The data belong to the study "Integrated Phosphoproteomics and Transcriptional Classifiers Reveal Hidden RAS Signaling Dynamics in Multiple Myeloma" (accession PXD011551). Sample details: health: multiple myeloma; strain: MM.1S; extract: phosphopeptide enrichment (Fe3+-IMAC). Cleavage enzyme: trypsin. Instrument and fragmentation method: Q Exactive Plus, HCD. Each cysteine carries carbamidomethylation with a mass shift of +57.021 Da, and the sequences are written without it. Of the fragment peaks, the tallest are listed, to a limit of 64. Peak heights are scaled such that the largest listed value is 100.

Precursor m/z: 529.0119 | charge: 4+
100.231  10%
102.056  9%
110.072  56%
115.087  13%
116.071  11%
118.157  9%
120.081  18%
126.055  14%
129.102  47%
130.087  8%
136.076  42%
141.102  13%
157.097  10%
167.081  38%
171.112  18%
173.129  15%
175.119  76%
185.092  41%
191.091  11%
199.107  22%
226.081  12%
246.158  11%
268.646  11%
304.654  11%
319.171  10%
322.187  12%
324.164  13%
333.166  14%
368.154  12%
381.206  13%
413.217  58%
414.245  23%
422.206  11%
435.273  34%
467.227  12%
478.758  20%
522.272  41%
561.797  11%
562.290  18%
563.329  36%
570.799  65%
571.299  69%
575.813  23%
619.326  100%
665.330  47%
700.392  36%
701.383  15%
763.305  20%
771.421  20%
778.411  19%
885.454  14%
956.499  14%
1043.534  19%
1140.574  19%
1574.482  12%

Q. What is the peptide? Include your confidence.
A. TPKDS[Phospho]PGIPPSANAHQLFR 0.98

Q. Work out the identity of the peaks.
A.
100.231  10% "unassigned"
102.056  9% "unassigned"
110.072  56% "H immonium"
115.087  13% "unassigned"
116.071  11% "unassigned"
118.157  9% "unassigned"
120.081  18% "F immonium"
126.055  14% "unassigned"
129.102  47% "unassigned"
130.087  8% "unassigned"
136.076  42% "unassigned"
141.102  13% "unassigned"
157.097  10% "int. PS-CO"
167.081  38% "int. PS-H2O"
171.112  18% "a2"
173.129  15% "unassigned"
175.119  76% "y1"
185.092  41% "int. PS"
191.091  11% "unassigned"
199.107  22% "b2"
226.081  12% "unassigned"
246.158  11% "unassigned"
268.646  11% "unassigned"
304.654  11% "b6-H3PO4++"
319.171  10% "unassigned"
322.187  12% "y2"
324.164  13% "unassigned"
333.166  14% "b7-H3PO4++"
368.154  12% "unassigned"
381.206  13% "unassigned"
413.217  58% "y11+++"
414.245  23% "unassigned"
422.206  11% "unassigned"
435.273  34% "y3"
467.227  12% "int. PPSAN"
478.758  20% "y8++"
522.272  41% "y9++"
561.797  11% "y10-H2O++"
562.290  18% "y10-NH3++"
563.329  36% "y4"
570.799  65% "y10++"
571.299  69% "y10++ isotope"
575.813  23% "unassigned"
619.326  100% "y11++"
665.330  47% "b7-H3PO4"
700.392  36% "y5"
701.383  15% "unassigned"
763.305  20% "b7"
771.421  20% "y6"
778.411  19% "b8-H3PO4"
885.454  14% "y7"
956.499  14% "y8"
1043.534  19% "y9"
1140.574  19% "y10"
1574.482  12% "unassigned"